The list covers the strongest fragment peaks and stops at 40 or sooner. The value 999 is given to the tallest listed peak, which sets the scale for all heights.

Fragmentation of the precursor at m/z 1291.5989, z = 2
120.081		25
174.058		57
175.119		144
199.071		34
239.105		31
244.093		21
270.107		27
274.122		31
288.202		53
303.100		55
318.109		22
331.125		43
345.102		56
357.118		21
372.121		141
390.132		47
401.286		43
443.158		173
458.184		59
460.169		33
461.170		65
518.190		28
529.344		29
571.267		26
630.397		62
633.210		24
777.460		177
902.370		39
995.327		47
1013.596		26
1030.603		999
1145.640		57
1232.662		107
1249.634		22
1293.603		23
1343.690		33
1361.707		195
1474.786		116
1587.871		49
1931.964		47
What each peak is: {"175.119": "y1", "288.202": "y2", "401.286": "y3", "529.344": "y4", "630.397": "y5", "777.460": "y6", "1030.603": "y9", "1145.640": "y10", "1232.662": "y11", "1361.707": "y12", "1474.786": "y13", "1587.871": "y14", "174.058": "b1", "303.100": "b2", "390.132": "b3", "461.170": "b4", "518.190": "b5", "995.327": "b8", "1343.690": "y12-18", "1931.964": "y16-18", "372.121": "b3-18", "443.158": "b4-18", "244.093": "internal-AGD", "270.107": "internal-DPG", "274.122": "internal-C(cam)L", "318.109": "internal-DW(ox)", "331.125": "internal-SAGD", "120.081": "imm(F)"}
Best match: (ac)-MESAGDW(ox)C(cam)LIESDPGVFTQLIR
ID confidence: 99%
Other possibilities: none in contention
Modifications: acetylation on the N-terminus, oxidation on W7 and carbamidomethylation on C8; Theoretical neutral mass: 2581.1829 Da; Error: +0.1 ppm; Matched intensity: 88%; Observed mass: 2581.183 Da; Order not fixed by the main ion series: D6-C8, P14-V16

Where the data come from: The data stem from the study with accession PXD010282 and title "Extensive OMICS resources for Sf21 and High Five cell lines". The study's record names Spodoptera frugiperda and Trichoplusia ni. Conditions of this sample: strain: Sf21; material: cells; extract: tryptic peptides, high pH reversed-phase prefractionated; method: MaxQuant Andromeda peak list, HCD FTMS. Protein digestion was performed with trypsin. These are deconvoluted peaks, so an ion of higher charge, the precursor included, can appear at its 1+ m/z.